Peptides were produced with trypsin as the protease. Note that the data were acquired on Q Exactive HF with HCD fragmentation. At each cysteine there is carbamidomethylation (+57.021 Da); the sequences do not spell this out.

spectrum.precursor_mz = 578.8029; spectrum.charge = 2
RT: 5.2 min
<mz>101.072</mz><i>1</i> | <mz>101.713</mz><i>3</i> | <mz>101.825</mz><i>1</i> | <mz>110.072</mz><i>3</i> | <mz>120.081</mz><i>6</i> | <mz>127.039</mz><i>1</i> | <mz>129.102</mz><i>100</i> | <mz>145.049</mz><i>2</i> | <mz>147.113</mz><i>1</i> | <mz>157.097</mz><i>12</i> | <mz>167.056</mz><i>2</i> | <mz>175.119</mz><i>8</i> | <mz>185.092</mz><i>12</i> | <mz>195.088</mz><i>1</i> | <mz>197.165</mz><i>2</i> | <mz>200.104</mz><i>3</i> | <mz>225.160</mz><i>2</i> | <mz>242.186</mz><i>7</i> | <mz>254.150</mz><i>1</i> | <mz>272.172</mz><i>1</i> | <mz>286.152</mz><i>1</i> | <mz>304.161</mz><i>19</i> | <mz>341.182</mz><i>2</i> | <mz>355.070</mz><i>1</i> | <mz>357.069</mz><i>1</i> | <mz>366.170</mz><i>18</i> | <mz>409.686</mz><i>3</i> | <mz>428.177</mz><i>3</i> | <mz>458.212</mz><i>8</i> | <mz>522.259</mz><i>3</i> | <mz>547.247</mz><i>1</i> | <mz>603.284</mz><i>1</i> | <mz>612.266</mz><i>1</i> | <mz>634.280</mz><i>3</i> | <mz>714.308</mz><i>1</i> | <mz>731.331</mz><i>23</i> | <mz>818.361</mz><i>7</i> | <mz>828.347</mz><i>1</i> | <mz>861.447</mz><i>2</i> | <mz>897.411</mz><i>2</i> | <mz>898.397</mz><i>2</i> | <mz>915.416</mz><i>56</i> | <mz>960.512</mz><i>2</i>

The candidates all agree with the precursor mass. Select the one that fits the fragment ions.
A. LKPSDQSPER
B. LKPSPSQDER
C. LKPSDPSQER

Pick B, LKPSPSQDER.

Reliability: 99%
Annotation:
y8 915.416
y6 731.331
y2 304.161
y6^2+ 366.170
internal PS 185.092
internal PS-28 157.097
y1 175.119
y8^2+ 458.212
y7 818.361
b2 242.186
internal PSQD 428.177
y5 634.280
y7^2+ 409.686
y9^2+ 522.259
y8-17 898.397
y8-18 897.411
b2-17 225.160
y6-17 714.308
y4 547.247
internal PSPSQD 612.266
y2-18 286.152
Q immonium 101.072